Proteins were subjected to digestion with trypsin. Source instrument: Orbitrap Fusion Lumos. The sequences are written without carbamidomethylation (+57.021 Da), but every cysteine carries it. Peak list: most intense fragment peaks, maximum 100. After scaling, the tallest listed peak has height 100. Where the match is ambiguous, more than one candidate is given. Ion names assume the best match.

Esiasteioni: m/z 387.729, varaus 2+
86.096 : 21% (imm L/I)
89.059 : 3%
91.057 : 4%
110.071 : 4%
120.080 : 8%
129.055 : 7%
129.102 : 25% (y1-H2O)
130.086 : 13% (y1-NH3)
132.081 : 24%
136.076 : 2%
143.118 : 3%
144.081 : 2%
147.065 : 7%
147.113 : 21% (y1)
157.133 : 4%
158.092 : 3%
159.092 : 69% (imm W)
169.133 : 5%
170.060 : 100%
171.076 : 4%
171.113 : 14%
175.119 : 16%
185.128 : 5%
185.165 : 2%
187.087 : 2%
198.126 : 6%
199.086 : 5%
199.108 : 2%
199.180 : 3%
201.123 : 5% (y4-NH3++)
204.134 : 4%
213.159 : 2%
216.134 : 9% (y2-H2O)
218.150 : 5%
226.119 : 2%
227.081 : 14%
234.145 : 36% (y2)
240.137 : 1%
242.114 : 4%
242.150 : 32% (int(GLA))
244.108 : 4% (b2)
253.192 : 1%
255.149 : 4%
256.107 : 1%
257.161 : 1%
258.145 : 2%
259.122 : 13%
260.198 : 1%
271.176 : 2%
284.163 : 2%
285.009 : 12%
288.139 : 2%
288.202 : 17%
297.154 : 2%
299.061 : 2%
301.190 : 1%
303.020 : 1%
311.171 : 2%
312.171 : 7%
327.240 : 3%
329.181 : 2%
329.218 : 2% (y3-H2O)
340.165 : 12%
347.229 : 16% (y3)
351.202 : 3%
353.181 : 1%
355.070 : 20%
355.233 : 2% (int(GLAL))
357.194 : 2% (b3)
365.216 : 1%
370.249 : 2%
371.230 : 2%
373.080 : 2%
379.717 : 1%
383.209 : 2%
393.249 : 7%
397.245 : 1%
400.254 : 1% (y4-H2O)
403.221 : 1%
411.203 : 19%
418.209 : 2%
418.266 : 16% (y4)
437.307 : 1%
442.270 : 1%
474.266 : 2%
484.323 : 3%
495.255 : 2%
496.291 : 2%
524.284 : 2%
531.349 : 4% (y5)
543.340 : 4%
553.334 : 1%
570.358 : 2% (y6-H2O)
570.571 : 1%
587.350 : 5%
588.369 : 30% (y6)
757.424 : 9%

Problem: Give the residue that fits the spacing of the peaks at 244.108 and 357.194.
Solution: Delta = 113.086; match: leucine or isoleucine (L/I) (residue mass 113.084).

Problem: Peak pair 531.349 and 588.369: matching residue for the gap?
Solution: Between the peaks lies a gap of 57.020, matching glycine (G), for which the residue mass is 57.021.

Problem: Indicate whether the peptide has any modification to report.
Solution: Negative.

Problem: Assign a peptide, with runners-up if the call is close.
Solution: WGLALSK
ID confidence: confident